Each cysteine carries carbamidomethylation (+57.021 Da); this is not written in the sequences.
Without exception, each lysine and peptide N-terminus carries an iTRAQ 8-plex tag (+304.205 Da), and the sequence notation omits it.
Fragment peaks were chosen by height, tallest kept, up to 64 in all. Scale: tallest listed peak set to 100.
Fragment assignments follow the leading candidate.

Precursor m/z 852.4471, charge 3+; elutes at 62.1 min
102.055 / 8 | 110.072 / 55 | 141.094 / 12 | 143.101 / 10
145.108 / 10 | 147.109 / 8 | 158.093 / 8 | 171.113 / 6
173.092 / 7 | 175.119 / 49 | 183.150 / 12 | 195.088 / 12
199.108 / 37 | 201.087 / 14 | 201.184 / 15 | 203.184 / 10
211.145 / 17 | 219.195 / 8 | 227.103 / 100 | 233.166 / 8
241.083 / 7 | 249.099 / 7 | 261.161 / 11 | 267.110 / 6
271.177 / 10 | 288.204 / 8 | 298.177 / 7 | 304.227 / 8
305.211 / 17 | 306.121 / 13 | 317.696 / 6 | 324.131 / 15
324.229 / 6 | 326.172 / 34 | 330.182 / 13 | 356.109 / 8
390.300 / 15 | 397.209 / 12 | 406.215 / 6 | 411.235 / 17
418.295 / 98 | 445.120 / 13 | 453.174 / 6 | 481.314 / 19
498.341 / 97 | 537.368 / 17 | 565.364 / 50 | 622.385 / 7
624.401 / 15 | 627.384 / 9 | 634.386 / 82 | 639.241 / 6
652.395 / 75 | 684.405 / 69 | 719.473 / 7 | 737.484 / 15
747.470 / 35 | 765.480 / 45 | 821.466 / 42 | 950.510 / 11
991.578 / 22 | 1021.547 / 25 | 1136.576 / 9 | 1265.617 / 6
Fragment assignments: 175.119 y1 +R, 288.204 y2 +L, 498.341 y4 +PL, 627.384 y5 +E, 684.405 y6 +G, 821.466 y7 +H, 411.235 y7²⁺, 950.510 y8 +E, 1021.547 y9 +A, 1136.576 y10 +D, 1265.617 y11 +E, 418.295 b1 +L, 565.364 b2 +F, 652.395 b3 +S, 765.480 b4 +I, 991.578 b6 +PE, 158.093 y1-NH3, 271.177 y2-NH3, 481.314 y4-NH3, 634.386 b3-H2O, 747.470 b4-H2O, 390.300 a1, 537.368 a2, 624.401 a3, 737.484 a4, 171.113 int. VA, 173.092 int. AE-CO, 183.150 int. IP-CO, 195.088 int. HG, 199.108 int. PE-CO, 201.087 int. AE, 211.145 int. IP, 227.103 int. PE, 249.099 int. EH-H2O, 267.110 int. EH, 298.177 int. SIP, 306.121 int. EHG-H2O, 324.131 int. EHG, 324.229 int. PLL, 326.172 int. PEV, 397.209 int. PEVA, 453.174 int. DAEH, 102.055 imm(E), 110.072 imm(H), 305.211 cleaved tag
Proposed peptide: LFSIPEVAEEDAEHGEPLLR
Match probability: 99%
Other candidates: n/a
Modifications: only the fixed ones; Elemental formula: C107[13C]7H179N28[15N]O37; Calculated mass: 2554.3222 Da; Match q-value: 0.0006; Protein: RIMS binding protein 2 (Rimbp2, D4A2L1); Measured neutral mass: 2554.319 Da

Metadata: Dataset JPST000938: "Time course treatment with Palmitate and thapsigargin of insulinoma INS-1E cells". Sample origin: Rattus rattus. Recorded for this sample: material: INS-1E insulinoma cells; strain: INS-1E. Protein cleavage by trypsin. Spectra were acquired by HCD fragmentation; the instrument was LTQ Orbitrap Velos.